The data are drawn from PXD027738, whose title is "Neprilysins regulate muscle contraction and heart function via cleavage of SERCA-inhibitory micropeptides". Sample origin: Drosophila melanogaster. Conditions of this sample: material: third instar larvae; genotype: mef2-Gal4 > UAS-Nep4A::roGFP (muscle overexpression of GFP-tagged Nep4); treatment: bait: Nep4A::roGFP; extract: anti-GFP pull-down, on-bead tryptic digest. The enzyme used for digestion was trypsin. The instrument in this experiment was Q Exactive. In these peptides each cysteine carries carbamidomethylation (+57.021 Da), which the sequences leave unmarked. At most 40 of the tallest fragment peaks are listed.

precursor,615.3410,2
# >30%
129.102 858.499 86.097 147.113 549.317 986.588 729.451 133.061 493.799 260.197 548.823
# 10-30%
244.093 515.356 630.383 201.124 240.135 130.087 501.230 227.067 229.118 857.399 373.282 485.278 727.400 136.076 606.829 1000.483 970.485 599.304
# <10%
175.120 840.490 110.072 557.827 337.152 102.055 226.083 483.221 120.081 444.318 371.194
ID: DQKEVDAALLK
ID confidence: very high, 99%
Formula: C53H92N14O19 | Precursor error: +0.9 ppm | Explained intensity: 84% | Backbone bonds with an ion: 10 of 10 | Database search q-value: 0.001 | Precursor neutral mass: 1228.667 Da
Identified fragments:
ion	m/z
immonium L/I	86.097
immonium E	102.055
y1-18	129.102
y1-17	130.087
y1	147.113
EV-28 internal	201.124
b2-18	226.083
b2-17	227.067
EV internal	229.118
b2	244.093
y2	260.197
DAAL internal	371.194
y3	373.282
y4	444.318
b4-18	483.221
y9(2+)	493.799
b4	501.230
y5	515.356
y10-18(2+)	548.823
y10-17(2+)	549.317
y10(2+)	557.827
precursor-17(2+)	606.829
y6	630.383
y7	729.451
y8-18	840.490
b8	857.399
y8	858.499
b9	970.485
y9	986.588